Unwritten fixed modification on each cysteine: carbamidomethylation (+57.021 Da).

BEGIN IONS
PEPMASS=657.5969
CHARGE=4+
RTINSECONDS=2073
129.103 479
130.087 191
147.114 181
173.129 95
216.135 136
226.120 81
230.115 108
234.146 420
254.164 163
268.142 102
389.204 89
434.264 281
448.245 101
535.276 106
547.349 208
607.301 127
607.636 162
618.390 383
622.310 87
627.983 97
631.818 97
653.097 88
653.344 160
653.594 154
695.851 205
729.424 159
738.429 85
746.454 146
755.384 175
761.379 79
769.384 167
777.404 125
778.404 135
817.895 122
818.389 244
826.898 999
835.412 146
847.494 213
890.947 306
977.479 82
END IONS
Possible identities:
1. RPGHSLEAEREQFDKTQAISISK [99%]
PTMs: none | Precursor error: +4.6 ppm | Explained intensity: 82% | Bonds covered: 16 of 22 | Protein: Huntingtin-interacting protein 1-related protein (HIP1R, O75146) | Location: 15-37 | Neutral mass: 2626.358 Da
Fragment matches: 129.103 y(1)-18; 130.087 y(1)-17; 147.114 y(1); 216.135 y(2)-18; 230.115 int TQ; 234.146 y(2); 254.164 b(2); 268.142 b(5)^2+; 389.204 b(7)^2+; 434.264 y(4); 448.245 b(4); 535.276 b(5); 547.349 y(5); 618.390 y(6); 627.983 b(16)^3+; 631.818 b(11)^2+; 653.097 prec-18^4+; 653.344 prec-17^4+; 653.594 prec-17^4+ M+1; 695.851 b(12)^2+; 729.424 y(7)-17; 769.384 b(13)^2+; 777.404 b(7); 817.895 b(14)-18^2+; 818.389 b(14)-17^2+; 826.898 b(14)^2+; 847.494 y(8); 890.947 b(15)^2+; 977.479 b(9)

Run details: The sample was taken from Homo sapiens. The digesting enzyme was trypsin. How were the ions fragmented? By HCD.